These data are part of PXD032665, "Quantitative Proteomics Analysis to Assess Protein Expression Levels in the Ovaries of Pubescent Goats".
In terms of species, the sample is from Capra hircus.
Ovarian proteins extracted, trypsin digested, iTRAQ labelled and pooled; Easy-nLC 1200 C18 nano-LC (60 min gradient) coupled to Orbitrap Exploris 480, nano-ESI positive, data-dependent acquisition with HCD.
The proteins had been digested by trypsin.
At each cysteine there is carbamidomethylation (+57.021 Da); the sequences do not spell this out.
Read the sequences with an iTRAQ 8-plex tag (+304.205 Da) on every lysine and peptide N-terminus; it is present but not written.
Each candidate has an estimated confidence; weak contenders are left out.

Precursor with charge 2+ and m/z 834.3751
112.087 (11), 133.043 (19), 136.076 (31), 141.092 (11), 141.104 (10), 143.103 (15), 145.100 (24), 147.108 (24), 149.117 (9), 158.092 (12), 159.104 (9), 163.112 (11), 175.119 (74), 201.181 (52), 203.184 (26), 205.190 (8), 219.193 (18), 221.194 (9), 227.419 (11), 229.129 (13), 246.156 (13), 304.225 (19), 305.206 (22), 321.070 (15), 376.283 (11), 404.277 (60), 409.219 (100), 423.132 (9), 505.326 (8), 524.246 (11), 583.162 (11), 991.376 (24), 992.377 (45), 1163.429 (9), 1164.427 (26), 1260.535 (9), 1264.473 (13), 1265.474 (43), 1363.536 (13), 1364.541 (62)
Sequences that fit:
1. VTGDCCFDYAR (0.99)
Modified residues: only the fixed ones | Precursor error: -1.8 ppm | Organism: Capra hircus | Neutral mass: 1666.736 Da | Stretches of unproven order: G3-D4, C5-F7
Matched peaks: immonium R-NH3 112.087, immonium C(cam) 133.043, immonium Y 136.076, y(1)-NH3 158.092, y(1) 175.119, y(2)-NH3 229.129, y(2) 246.156, internal CC 321.070, a(1) 376.283, b(1) 404.277, y(3) 409.219, internal CFD 423.132, b(2) 505.326, y(4) 524.246, internal DCCF 583.162, y(7) 991.376, y(9) 1163.429, y(10) 1264.473